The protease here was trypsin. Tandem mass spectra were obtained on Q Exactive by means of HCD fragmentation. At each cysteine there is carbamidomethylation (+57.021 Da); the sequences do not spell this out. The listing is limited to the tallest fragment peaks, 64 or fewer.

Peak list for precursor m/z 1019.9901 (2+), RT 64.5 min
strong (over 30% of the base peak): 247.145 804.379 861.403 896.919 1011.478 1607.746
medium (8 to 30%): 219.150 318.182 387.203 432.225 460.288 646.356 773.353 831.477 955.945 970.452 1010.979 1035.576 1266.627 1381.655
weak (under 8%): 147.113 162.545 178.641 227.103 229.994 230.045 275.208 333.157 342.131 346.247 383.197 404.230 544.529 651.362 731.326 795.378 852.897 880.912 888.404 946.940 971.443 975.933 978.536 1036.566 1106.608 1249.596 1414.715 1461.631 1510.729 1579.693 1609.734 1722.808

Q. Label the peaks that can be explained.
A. y1+ +K at 147.113 | y2+ +K at 275.208 | y3+ +A at 346.247 | y4+ +N at 460.288 | y6+ +GE at 646.356 | y8+ +GK at 831.477 | y9+ +F at 978.536 | y10+ +G at 1035.576 | y11+ +A at 1106.608 | y12+ +C at 1266.627 | y13+ +D at 1381.655 | y15+ +PE at 1607.746 | y15++ at 804.379 | y16++ +N at 861.403 | y17++ +A at 896.919 | y18++ +F at 970.452 | b2+ +VF at 247.145 | b3+ +A at 318.182 | b4+ +N at 432.225 | b7+ +PED at 773.353 | b15+ at 1579.693 | b18++ +NAK at 946.940 | y12-NH3+ at 1249.596 | y15-H2O++ at 795.378 | y16-NH3++ at 852.897 | y17-NH3++ at 888.404 | a2+ at 219.150 | a4+ at 404.230 | precursor-H2O++ at 1010.979 | precursor-NH3++ at 1011.478 | internal-PE at 227.103 | internal-FAN at 333.157 | internal-PED at 342.131

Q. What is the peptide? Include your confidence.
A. VFANPEDCAGFGKGENAKK [99%]

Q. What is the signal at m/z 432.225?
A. Peak m/z 432.225 -> b4+: the first 4 residues (VFAN), charge 1+.